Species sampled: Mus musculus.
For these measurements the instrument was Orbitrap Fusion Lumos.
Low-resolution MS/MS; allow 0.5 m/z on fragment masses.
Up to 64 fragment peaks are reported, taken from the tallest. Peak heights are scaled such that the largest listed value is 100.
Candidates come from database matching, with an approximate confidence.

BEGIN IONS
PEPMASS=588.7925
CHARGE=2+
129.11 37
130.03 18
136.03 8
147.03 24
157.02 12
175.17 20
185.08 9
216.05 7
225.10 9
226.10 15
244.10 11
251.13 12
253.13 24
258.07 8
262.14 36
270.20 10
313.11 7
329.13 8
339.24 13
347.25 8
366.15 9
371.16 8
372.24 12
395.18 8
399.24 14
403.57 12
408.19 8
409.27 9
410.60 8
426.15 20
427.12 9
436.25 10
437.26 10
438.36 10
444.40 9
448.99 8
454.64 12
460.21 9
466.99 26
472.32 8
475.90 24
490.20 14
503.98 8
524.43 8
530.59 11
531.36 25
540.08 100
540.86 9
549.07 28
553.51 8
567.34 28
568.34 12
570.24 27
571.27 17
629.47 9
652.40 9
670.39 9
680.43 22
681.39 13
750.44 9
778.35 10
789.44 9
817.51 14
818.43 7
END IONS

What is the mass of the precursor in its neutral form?
The expression (m/z − 1.00728) × 2 evaluates to 1175.570 Da.

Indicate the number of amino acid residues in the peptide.
Residue count: 9.

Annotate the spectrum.
- prec-H3PO4++, 540.08
- a1 or y1-H2O, 129.11
- y2, 262.14
- b5-H3PO4, 567.34
- y1, 147.03
- b2-NH3, 253.13
- b6-H3PO4, 680.43
- y3, 399.24
- b7-H3PO4, 817.51
- b3-H3PO4, 339.24
- b6-H3PO4 isotope, 681.39
- b5-H3PO4 isotope, 568.34
- y2-H2O, 244.10
- b6, 778.35
- b4-H3PO4, 438.36
- b3, 437.26
- b2, 270.20
- a3 or b7-H3PO4++, 409.27
- b7-H3PO4 isotope, 818.43

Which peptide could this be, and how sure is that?
RLS[Phospho]VEIHDK
How sure: 90%
Competing matches: KALLNS[Phospho]HADK (confidence 5%)

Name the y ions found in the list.
y1, y2 and y3.